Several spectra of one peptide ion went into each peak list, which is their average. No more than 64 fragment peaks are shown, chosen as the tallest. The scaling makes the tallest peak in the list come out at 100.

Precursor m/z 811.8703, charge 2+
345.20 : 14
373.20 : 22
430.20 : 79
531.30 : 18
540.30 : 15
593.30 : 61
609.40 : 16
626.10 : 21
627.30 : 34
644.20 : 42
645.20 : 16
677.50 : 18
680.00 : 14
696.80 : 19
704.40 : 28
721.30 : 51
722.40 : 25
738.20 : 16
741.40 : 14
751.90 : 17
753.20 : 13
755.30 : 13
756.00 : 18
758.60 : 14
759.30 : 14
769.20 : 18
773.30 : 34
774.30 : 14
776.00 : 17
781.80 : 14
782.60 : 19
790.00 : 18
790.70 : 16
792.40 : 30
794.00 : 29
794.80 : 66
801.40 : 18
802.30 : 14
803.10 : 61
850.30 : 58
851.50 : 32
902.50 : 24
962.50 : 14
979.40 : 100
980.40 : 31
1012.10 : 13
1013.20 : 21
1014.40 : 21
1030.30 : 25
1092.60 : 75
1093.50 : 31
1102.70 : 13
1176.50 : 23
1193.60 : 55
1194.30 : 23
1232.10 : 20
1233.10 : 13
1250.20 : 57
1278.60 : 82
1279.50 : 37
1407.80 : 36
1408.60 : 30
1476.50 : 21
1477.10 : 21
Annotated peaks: b3 = 345.20 | y3 = 373.20 | y4 = 430.20 | b4 = 531.30 | y5 = 593.30 | b5-NH3 = 627.30 | b5 = 644.20 | b5 iso1 = 645.20 | y11^2 or y6-NH3 = 704.40 | y6 = 721.30 | y6 iso1 = 722.40 | b6-H2O = 755.30 | b6 = 773.30 | b6 iso1 = 774.30 | p-H2O^2 = 803.10 | y7 = 850.30 | b7 = 902.50 | y8 = 979.40 | y8 iso1 = 980.40 | b8 = 1030.30 | y9 = 1092.60 | y9 iso1 = 1093.50 | b9-NH3 = 1176.50 | b9 = 1193.60 | y10 = 1278.60 | y10 iso1 = 1279.50 | y11 = 1407.80 | b12 = 1476.50
Match: TNEWLEEQYGPEK
Estimated confidence: 99%
PTMs: none; Elemental formula: C72H103N17O26; Cleavages seen: 10 of 12; Protein: Uracil-DNA glycosylase (ung1, O74834); Stretches of unproven order: T1-N2, P11-E12

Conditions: Origin (species): Schizosaccharomyces pombe. Fragmentation was carried out by CID. Fragments were measured at unit resolution, so match them within 0.5 m/z.